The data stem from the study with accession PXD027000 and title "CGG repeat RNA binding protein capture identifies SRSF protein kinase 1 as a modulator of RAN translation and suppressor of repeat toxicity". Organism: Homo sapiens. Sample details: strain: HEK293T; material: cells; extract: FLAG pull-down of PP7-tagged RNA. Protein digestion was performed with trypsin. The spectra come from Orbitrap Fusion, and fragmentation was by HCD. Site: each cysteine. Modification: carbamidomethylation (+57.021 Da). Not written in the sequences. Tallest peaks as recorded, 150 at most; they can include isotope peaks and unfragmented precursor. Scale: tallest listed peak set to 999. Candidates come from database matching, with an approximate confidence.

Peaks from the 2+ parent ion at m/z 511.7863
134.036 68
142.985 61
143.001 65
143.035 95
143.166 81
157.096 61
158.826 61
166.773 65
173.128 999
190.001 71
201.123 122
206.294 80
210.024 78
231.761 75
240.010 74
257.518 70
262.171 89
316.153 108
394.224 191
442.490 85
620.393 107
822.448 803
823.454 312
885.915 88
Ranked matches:
#1 TVSDLIDQK[+4.0251]: tentative
Marked peaks:
a2 173.128
b2 201.123
y2-NH3 262.171
y3 394.224
y5 620.393
y7 822.448
y7 isotope 823.454